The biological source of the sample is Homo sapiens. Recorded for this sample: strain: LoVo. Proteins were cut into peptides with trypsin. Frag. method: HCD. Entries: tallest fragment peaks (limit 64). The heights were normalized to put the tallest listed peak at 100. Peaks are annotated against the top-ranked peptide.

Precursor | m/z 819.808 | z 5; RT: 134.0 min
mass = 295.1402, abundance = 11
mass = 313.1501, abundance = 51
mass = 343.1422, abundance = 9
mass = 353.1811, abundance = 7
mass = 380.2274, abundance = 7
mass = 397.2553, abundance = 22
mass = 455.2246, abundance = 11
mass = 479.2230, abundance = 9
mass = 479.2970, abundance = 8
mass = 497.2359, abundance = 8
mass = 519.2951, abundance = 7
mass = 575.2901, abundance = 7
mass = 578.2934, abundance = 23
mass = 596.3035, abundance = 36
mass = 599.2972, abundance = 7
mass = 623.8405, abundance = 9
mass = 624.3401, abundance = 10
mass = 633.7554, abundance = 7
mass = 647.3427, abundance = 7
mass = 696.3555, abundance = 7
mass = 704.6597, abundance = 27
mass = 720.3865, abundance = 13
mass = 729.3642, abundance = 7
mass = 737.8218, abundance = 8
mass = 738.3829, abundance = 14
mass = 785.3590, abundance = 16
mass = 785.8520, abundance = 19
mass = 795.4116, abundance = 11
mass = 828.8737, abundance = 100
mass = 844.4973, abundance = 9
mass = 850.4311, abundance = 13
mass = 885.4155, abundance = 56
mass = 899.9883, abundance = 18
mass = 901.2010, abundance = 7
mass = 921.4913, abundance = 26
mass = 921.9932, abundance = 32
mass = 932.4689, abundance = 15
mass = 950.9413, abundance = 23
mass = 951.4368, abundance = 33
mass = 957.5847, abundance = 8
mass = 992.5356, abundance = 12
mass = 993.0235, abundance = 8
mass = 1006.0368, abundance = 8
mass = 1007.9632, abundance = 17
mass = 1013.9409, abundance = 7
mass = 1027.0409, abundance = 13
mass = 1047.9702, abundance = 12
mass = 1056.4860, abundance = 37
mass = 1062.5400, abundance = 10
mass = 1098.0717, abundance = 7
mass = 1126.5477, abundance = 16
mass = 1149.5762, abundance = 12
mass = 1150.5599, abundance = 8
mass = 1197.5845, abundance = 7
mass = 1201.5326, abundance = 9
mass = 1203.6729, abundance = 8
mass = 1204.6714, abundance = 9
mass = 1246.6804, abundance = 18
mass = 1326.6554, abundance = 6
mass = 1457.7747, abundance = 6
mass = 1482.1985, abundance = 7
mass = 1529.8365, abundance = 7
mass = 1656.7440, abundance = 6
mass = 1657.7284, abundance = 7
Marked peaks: {"519.2951": "y4", "795.4116": "y6 +FE", "932.4689": "y7 +H", "1126.5477": "y9 +GH", "1197.5845": "y10 +A", "599.2972": "y10++", "785.3590": "y13++ +NEE", "1656.7440": "y14 +S", "828.8737": "y14++", "885.4155": "y15++ +L", "950.9413": "y16++ +M", "1007.9632": "y17++ +N", "1056.4860": "y18++ +P", "704.6597": "y18+++", "992.5356": "b20++", "1098.0717": "b22++ +PN", "1047.9702": "y18-NH3++", "295.1402": "internal PQS-H2O", "313.1501": "internal PQS", "343.1422": "internal PNM", "380.2274": "internal KPGP", "497.2359": "internal PQSPS", "596.3035": "internal PQSPSV", "951.4368": "y16++ 13C"}
Call: [Carbamyl]-AAPQSPSVPKKPGPPVLSSDPNMLSNEEAGHHFEQMLK, very likely
Elemental formula: C178H280N50O57S2
Calculated monoisotopic mass: 4093.9990 Da
Share of listed intensity explained: 54%
Source protein: Nuclear pore complex protein Nup155 (NUP155, O75694)
Protein's organism: Homo sapiens
Residues the ladder does not order: A1-D20, N26-E28, G30-H31, F33-E34, Q35-K38